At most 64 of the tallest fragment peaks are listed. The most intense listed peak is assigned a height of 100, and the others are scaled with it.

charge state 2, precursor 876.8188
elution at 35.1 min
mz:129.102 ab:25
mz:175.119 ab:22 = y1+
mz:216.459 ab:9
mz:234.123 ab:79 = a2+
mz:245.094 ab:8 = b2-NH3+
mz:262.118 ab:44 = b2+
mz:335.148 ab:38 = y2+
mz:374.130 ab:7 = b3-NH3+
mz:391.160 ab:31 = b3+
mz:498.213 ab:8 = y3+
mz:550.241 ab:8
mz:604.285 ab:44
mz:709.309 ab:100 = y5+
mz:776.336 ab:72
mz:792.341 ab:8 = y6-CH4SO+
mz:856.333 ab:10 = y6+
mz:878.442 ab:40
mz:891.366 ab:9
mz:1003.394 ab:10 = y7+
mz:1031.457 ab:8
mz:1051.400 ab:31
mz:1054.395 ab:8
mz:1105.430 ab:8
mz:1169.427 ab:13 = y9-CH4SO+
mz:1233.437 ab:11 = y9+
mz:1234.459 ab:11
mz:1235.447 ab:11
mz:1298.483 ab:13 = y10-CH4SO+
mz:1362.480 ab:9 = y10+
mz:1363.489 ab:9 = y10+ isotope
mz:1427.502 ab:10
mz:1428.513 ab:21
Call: NFEEDDM(ox)M(ox)PNYC(cam)R (prob. 99%)
Modifications: oxidation on M7, oxidation on M8 and carbamidomethylation on C12 | Calculated monoisotopic mass: 1751.6226 Da | Precursor mass error: +0.3 ppm | Bonds covered: 9 of 12 | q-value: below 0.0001 | From protein: Ubiquitin-like domain-containing protein (A0A7M7T9E3) | Position in protein: 271-283 | Protein's organism: Nasonia vitripennis | Observed mass: 1751.623 Da | Order taken from the database: N1-F2, P9-N10

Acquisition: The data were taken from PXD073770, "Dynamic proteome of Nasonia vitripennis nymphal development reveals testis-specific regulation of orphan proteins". The sample was obtained from Nasonia vitripennis. The protease here was trypsin. Run on Q Exactive HF.